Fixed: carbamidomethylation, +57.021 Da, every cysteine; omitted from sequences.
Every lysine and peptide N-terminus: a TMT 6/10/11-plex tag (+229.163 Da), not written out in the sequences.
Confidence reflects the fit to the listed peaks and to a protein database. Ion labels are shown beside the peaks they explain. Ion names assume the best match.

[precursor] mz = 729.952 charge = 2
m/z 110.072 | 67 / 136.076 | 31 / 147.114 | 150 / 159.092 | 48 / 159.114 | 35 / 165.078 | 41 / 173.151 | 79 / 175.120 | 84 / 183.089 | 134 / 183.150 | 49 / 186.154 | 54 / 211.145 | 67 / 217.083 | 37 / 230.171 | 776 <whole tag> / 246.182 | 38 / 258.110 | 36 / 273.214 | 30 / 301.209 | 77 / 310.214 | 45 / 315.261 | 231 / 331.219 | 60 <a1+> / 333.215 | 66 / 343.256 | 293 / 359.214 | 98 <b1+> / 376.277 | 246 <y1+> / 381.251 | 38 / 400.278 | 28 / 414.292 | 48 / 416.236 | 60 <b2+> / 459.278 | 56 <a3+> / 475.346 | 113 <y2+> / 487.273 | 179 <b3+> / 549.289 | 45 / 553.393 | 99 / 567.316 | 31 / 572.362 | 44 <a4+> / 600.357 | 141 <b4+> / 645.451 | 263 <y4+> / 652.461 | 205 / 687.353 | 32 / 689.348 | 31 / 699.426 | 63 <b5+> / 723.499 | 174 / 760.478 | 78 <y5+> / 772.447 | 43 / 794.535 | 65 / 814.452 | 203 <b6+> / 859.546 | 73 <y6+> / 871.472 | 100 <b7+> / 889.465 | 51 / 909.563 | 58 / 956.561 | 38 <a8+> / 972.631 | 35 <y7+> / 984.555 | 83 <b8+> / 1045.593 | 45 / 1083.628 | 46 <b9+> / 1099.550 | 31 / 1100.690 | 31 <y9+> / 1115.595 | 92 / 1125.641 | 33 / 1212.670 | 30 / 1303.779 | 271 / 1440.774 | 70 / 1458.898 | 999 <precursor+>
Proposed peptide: EGAIVN(deam)GIVK, high
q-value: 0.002 | From protein: 30S ribosomal protein S1 (rpsA, Q0KDH6) | Location: 196-205 | Organism: Cupriavidus necator | Stretches of unproven order: none

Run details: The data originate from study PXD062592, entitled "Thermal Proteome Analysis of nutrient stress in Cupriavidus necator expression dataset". Biological source: Cupriavidus necator H16. The sample: strain: H16; material: cells. The peptides come from proteins digested with trypsin. Note that the instrument was Q Exactive. Note that fragments of known charge are reported as if singly charged.